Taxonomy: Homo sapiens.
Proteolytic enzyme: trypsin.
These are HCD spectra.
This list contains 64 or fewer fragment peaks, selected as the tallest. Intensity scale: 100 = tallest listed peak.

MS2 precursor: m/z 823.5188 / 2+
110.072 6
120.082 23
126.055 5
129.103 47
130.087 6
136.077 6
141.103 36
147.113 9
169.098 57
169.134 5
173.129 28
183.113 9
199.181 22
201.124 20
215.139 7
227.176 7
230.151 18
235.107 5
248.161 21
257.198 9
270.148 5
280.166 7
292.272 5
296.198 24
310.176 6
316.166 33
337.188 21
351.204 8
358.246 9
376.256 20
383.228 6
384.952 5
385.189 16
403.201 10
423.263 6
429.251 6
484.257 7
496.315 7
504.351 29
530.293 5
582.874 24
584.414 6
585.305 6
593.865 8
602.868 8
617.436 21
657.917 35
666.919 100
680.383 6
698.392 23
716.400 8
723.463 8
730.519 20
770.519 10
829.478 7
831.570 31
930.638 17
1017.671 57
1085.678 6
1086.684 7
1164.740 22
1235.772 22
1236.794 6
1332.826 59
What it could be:
- ISIPAFSVTLIKKTK, probability 99%
Modifications: none
Molecular formula: C78H136N18O20
From protein: GRAM domain-containing protein 2B (GRAMD2B, Q96HH9)
Fragment annotation:
- y12 2+, 666.919
- y12, 1332.826
- int(PA), 169.098
- y9, 1017.671
- y1-H2O, 129.103
- int(PA-CO), 141.103
- y12-H2O 2+, 657.917
- int(PAF), 316.166
- y7, 831.570
- y4, 504.351
- a2, 173.129
- y10 2+, 582.874
- b3-H2O, 296.198
- b7-H2O, 698.392
- immonium F, 120.082
- y10, 1164.740
- int(LI-CO), 199.181
- y11, 1235.772
- y2, 248.161
- y5, 617.436
- b2, 201.124
- y3, 376.256
- y6, 730.519
- y2-H2O, 230.151
- y8, 930.638
- int(PAFS), 403.201
- b2-H2O, 183.113
- y3-H2O, 358.246
- y1, 147.113
- int(KK), 257.198
- y13 2+, 723.463
- b7, 716.400
- int(LI), 227.176
- int(TL), 215.139
- int(IPAF), 429.251
- y1-NH3, 130.087
- int(FS), 235.107